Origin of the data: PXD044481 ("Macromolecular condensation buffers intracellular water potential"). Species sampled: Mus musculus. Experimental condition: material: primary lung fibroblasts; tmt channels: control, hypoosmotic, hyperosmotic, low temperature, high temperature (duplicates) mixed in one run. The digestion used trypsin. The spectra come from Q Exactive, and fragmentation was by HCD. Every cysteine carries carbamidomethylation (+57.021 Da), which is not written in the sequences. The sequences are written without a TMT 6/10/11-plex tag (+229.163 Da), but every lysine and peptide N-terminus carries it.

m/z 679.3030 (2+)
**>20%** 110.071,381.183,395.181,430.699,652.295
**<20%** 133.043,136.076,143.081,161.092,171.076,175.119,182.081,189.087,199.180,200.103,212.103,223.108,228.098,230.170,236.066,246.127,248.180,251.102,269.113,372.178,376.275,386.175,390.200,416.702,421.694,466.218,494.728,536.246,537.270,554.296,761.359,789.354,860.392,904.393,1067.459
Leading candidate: CFDHAAGTSY
Certainty: 0.99
Molecular formula: C56[13C]4H85N14[15N]O19S
Precursor mass error: -4.2 ppm
Backbone bonds with an ion: 9 of 9
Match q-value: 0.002
Protein: Fibronectin (Fn1, P11276)
Protein's organism: Mus musculus
Observed mass: 1356.591 Da
Order not fixed by the main ion series: none
Ions assigned: 110.071: imm(H), 133.043: imm(C(cam)), 136.076: imm(Y), 143.081: AA internal, 161.092: TS-CO internal, 171.076: TS-H2O internal, 182.081: y1, 189.087: TS internal, 200.103: AAG internal, 230.170: intact tag, 251.102: y2-H2O, 269.113: y2, 390.200: b1, 421.694: b5-H2O 2+, 430.699: b5 2+, 466.218: b6 2+, 494.728: b7 2+, 536.246: b8-H2O 2+, 537.270: b2, 652.295: b3, 761.359: a4, 789.354: b4, 860.392: b5